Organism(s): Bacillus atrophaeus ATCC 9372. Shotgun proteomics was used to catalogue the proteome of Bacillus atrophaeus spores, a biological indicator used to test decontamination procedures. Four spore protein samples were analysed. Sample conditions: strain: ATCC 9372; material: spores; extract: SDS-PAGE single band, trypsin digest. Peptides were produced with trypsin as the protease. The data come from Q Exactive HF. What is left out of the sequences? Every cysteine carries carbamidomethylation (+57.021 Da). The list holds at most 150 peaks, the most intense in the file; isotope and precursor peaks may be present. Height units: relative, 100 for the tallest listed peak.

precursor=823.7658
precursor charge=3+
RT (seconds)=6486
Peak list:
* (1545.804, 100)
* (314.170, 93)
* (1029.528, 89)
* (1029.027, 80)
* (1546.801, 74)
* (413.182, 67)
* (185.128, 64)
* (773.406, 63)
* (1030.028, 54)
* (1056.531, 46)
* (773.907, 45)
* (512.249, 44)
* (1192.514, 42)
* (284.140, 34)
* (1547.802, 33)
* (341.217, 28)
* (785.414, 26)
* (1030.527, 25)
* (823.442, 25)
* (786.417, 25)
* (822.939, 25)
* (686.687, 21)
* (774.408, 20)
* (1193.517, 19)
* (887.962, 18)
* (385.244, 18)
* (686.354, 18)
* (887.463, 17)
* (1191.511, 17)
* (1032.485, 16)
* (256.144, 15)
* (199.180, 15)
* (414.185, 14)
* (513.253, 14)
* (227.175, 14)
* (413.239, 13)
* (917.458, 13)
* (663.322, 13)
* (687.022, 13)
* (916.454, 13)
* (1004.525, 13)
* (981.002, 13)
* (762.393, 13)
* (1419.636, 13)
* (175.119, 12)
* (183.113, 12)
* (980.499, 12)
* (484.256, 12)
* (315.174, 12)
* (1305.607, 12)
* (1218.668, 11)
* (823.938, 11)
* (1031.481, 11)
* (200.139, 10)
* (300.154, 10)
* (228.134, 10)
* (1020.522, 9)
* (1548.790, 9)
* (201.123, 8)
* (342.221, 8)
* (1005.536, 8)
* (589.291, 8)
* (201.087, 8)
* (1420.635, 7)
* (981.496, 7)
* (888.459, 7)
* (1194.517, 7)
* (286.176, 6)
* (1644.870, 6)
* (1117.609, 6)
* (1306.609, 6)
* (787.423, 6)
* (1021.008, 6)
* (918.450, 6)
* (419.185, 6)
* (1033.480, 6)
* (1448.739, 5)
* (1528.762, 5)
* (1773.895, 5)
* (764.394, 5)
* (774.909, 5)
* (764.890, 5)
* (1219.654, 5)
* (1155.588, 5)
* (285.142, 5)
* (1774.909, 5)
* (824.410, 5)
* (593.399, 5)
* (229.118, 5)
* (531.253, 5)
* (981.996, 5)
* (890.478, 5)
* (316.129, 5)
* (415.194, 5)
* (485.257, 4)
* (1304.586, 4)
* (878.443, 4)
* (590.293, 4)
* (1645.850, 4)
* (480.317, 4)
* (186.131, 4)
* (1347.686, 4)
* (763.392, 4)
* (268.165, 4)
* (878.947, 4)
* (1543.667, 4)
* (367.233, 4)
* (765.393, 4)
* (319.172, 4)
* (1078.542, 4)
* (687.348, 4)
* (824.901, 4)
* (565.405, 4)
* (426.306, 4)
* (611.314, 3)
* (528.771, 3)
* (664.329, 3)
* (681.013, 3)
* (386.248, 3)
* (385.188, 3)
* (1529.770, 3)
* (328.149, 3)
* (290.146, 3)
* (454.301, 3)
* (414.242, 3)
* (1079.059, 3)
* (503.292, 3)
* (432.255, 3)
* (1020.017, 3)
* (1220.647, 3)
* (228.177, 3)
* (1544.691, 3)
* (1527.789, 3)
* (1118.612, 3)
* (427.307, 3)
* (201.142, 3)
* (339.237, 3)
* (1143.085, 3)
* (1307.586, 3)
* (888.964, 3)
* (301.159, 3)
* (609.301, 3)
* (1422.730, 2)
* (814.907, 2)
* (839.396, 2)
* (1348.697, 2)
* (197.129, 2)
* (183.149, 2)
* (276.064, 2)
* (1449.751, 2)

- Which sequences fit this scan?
  LAEVPWEVPTETINKVCASGLR [0.99]

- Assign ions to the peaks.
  [(175.119, "y(1)"), (432.255, "y(4)"), (503.292, "y(5)"), (663.322, "y(6)"), (762.393, "y(7)"), (890.478, "y(8)"), (1004.525, "y(9)"), (1117.609, "y(10)"), (1218.668, "y(11)"), (1448.739, "y(13)"), (1545.804, "y(14)"), (773.406, "y(14)++"), (1644.870, "y(15)"), (1773.895, "y(16)"), (887.463, "y(16)++"), (980.499, "y(17)++"), (1029.027, "y(18)++"), (1143.085, "y(20)++"), (185.128, "b(2)"), (314.170, "b(3)"), (413.239, "b(4)"), (414.242, "y(4)-H2O"), (1527.789, "y(14)-H2O"), (1528.762, "y(14)-NH3"), (764.394, "y(14)-H2O++"), (1020.017, "y(18)-H2O++"), (1020.522, "y(18)-NH3++"), (286.176, "a(3)"), (385.244, "a(4)"), (197.129, "internal-VP"), (200.139, "internal-IN-CO"), (201.087, "internal-AE"), (201.123, "internal-EV-CO"), (228.134, "internal-IN"), (229.118, "internal-EV"), (256.144, "internal-PW-CO"), (284.140, "internal-PW"), (300.154, "internal-AEV"), (316.129, "internal-WE"), (328.149, "internal-PTE"), (413.182, "internal-PWE"), (415.194, "internal-WEV"), (512.249, "internal-EVPW"), (609.301, "internal-PWEVP"), (186.131, "b(2) isotope"), (201.142, "internal-IN-CO isotope"), (285.142, "internal-PW isotope"), (301.159, "internal-AEV isotope"), (315.174, "b(3) isotope"), (386.248, "a(4) isotope"), (414.185, "internal-PWE isotope"), (513.253, "internal-EVPW isotope"), (664.329, "y(6) isotope"), (763.392, "y(7) isotope"), (764.890, "y(14)-H2O++ isotope"), (765.393, "y(14)-H2O++ 2nd isotope"), (773.907, "y(14)++ isotope"), (774.408, "y(14)++ 2nd isotope"), (774.909, "y(14)++ 3rd isotope"), (887.962, "y(16)++ isotope"), (888.459, "y(16)++ 2nd isotope"), (888.964, "y(16)++ 3rd isotope"), (981.002, "y(17)++ isotope"), (981.496, "y(17)++ 2nd isotope"), (981.996, "y(17)++ 3rd isotope"), (1005.536, "y(9) isotope"), (1029.528, "y(18)++ isotope"), (1030.028, "y(18)++ 2nd isotope"), (1030.527, "y(18)++ 3rd isotope"), (1118.612, "y(10) isotope"), (1449.751, "y(13) isotope"), (1529.770, "y(14)-NH3 isotope"), (1546.801, "y(14) isotope"), (1547.802, "y(14) 2nd isotope"), (1774.909, "y(16) isotope")]

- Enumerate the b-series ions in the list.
  b2, b3 and b4.

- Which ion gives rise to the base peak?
  The peak at m/z 1545.804 comes from y(14), that is, the last 14 residues (PTETINKVCASGLR), charge 1+.

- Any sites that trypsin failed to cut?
  The sequence shows 1: after K15.

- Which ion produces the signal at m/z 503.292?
  At m/z 503.292 the ion is y(5), which denotes the last 5 residues (ASGLR), charge 1+.